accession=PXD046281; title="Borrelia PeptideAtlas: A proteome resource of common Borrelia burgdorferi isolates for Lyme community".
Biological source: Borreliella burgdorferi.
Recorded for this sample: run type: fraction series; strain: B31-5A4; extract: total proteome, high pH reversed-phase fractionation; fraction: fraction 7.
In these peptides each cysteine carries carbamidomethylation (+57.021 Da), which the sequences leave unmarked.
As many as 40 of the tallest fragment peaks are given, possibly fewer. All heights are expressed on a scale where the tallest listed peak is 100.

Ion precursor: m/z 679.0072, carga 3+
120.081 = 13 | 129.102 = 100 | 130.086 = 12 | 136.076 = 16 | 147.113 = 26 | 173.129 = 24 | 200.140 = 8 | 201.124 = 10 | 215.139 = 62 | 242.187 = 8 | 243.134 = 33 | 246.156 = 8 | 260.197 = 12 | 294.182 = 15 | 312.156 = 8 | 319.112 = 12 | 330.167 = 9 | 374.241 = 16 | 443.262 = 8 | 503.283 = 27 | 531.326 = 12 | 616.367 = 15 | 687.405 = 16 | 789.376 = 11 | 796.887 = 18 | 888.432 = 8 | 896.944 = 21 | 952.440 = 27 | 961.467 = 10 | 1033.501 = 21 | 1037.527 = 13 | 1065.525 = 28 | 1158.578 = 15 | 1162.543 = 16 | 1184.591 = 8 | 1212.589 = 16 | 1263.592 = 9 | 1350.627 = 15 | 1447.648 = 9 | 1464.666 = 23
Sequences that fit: none found
Precursor neutral mass: 2034.000 Da